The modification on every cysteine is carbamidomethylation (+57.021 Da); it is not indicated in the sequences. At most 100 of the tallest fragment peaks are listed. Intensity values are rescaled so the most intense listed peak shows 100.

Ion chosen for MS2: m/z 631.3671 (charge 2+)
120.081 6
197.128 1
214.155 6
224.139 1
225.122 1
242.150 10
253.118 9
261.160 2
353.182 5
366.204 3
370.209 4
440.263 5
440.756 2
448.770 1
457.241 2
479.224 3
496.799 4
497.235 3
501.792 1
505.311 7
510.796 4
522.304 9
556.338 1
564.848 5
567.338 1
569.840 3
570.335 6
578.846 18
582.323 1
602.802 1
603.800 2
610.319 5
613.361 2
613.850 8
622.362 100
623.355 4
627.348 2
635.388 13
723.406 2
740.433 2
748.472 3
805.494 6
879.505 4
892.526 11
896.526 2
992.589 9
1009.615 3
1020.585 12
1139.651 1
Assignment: QIQSGILRLFS, 99%
Mods: none; Calculated monoisotopic mass: 1260.7190 Da; Share of listed intensity explained: 89%; Backbone bonds with an ion: 10 of 10
Peak assignments: imm F 120.081, a(2) 214.155, b(2)-H2O 224.139, b(2)-NH3 225.122, b(2) 242.150, y(2) 253.118, int LF 261.160, b(3)-NH3 353.182, y(3) 366.204, b(3) 370.209, b(8)^2+ 448.770, b(4) 457.241, b(9)-NH3^2+ 496.799, b(5)-NH3 497.235, y(9)-H2O^2+ 501.792, b(9)^2+ 505.311, y(9)^2+ 510.796, y(4) 522.304, y(10)^2+ 567.338, b(10)-H2O^2+ 569.840, b(10)-NH3^2+ 570.335, b(10)^2+ 578.846, b(6)-NH3 610.319, prec-H2O^2+ 622.362, b(6) 627.348, y(5) 635.388, b(7)-NH3 723.406, b(7) 740.433, y(6) 748.472, y(7) 805.494, b(8)-NH3 879.505, y(8) 892.526, b(8) 896.526, b(9)-NH3 992.589, b(9) 1009.615, y(9) 1020.585, b(10)-NH3 1139.651

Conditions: Sample conditions: run type: standard. MS2 fragmentation method: HCD. These are synthetic peptides, not a digest.